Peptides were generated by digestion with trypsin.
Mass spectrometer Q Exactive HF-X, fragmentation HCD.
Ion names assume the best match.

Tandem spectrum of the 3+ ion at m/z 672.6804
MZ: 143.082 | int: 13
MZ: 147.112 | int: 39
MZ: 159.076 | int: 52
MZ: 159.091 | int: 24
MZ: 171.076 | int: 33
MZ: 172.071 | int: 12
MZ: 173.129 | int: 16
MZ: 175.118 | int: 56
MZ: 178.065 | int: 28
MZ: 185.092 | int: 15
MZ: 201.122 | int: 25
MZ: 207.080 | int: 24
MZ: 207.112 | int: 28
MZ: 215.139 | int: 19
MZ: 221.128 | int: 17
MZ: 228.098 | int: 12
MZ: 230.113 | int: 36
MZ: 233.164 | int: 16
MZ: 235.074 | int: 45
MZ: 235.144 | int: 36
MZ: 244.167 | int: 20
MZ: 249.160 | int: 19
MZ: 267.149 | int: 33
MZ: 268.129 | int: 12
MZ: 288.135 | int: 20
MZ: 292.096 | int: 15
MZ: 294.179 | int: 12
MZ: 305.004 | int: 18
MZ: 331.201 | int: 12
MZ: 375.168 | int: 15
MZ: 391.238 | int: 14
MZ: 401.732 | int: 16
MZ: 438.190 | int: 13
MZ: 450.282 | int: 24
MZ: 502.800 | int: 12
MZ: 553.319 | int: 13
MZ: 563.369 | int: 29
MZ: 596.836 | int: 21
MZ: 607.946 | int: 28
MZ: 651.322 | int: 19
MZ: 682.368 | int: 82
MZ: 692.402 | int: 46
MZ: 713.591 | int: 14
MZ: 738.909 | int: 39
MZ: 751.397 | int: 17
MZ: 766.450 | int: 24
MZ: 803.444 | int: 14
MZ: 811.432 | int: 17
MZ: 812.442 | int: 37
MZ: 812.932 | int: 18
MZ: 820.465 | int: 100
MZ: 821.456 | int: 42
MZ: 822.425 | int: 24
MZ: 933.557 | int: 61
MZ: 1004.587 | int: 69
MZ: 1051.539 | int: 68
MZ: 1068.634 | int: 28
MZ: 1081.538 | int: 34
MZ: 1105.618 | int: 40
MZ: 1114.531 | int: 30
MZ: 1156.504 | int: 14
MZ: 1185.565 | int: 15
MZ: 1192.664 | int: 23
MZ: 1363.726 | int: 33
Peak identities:
  175.118 y1 +R
  450.282 y3 +FK
  563.369 y4 +L
  692.402 y5 +E
  820.465 y6 +Q
  933.557 y7 +I
  1004.587 y8 +A
  502.800 y8++
  553.319 y9++ +T
  1192.664 y10 +S
  596.836 y10++
  1363.726 y12 +GN
  682.368 y12++
  738.909 y13++ +I
  812.442 y14++ +F
  235.074 b2 +M(ox)S
  292.096 b3 +G
  803.444 y6-NH3
  401.732 y6-H2O++
  171.076 b2-CH4SO
  228.098 b3-CH4SO
  207.080 a2
  159.076 int. GT
  172.071 int. GN
Top candidate: M(ox)SGTFIGNSTAIQELFKR [high, 99%]
Formula: C88H142N24O28S; Calculated monoisotopic mass: 2015.0146 Da; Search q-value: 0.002